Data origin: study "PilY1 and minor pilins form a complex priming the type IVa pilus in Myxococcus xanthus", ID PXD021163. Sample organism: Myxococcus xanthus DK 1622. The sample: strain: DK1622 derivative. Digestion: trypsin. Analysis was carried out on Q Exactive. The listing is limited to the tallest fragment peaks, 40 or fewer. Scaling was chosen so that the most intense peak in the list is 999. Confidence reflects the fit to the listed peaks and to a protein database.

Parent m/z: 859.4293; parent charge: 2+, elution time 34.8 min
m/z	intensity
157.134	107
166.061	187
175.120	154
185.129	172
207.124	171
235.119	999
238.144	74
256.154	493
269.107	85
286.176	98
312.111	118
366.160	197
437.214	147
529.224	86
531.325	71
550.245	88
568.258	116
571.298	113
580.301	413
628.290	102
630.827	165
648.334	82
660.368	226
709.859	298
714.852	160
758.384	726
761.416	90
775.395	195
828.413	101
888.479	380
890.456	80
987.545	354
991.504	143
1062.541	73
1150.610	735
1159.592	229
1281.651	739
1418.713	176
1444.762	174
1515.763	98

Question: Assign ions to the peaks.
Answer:
- 175.120: y1
- 531.325: y5
- 660.368: y6
- 775.395: y7
- 888.479: y8
- 987.545: y9
- 1150.610: y10
- 1281.651: y11
- 1418.713: y12
- 709.859: y12++
- 1515.763: y13
- 758.384: y13++
- 437.214: b4
- 568.258: b5
- 550.245: b5-H2O
- 207.124: int(PH-CO)
- 235.119: int(PH)
- 269.107: int(HM)
- 366.160: int(PHM)
- 529.224: int(PHMY)
- 628.290: int(PHMYV)

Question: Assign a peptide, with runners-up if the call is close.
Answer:
#1 TTPHMYVIDETGVVR	0.99